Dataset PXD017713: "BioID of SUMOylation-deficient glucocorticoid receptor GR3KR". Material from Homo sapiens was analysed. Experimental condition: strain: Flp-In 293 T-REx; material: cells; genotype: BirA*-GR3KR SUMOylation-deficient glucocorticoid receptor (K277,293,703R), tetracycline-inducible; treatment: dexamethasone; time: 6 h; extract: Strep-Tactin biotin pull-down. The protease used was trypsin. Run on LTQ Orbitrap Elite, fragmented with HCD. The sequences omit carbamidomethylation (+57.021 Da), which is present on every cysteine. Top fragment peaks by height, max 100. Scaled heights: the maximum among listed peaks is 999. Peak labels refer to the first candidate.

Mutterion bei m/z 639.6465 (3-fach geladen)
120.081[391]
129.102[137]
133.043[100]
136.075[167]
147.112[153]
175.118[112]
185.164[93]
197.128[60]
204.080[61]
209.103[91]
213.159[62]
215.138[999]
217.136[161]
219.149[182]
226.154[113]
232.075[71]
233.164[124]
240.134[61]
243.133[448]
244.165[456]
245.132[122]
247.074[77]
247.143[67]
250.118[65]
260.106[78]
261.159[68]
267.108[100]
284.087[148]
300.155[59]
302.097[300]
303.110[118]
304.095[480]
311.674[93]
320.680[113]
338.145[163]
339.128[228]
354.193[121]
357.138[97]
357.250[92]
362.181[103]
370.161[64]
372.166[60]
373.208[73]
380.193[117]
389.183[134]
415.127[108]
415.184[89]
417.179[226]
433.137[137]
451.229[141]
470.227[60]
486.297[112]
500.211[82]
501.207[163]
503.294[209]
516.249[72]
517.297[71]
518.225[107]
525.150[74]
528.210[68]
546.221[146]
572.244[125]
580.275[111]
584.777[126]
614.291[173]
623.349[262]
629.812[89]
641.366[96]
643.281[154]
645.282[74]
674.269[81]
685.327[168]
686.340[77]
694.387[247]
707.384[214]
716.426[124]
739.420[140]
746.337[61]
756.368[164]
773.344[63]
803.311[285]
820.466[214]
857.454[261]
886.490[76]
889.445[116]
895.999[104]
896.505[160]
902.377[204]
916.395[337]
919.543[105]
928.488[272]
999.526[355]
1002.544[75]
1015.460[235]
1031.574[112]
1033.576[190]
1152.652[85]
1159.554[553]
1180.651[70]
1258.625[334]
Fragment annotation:
129.10,y1-H2O+
133.04,imm. C(cam)
136.08,imm. Y
147.11,y1+
215.14,a2+
226.15,y2-H2O+
243.13,b2+
244.17,y2+
284.09,internal EGD-H2O
300.16,b3+
302.10,internal EGD
303.11,internal CAA
304.10,internal GDM
338.15,internal AHE
357.25,y3+
362.18,internal HEL-H2O
372.17,internal YAH
380.19,internal HEL
415.18,b4+
417.18,internal GDMI
433.14,internal EGDM
451.23,internal AHEL
486.30,y4+
501.21,internal YAHE
518.23,a5+
528.21,b5-H2O+
546.22,b5+
580.28,y10++
623.35,y5+
629.81,y11++
694.39,y6+
857.45,y7+
928.49,y8+
999.53,y9+
1159.55,y10+
1258.63,y11+
ID: IEGDMIVCAAYAHELPK [0.99]
Theoretical neutral mass: 1915.9172 Da
Mass error: +0.2 ppm
Share of listed intensity explained: 50%
Protein match: Large ribosomal subunit protein uL18 (RPL5, P46777)
Residues: 69-85
Measured neutral mass: 1915.918 Da
Order not shown by the fragments: I1-E2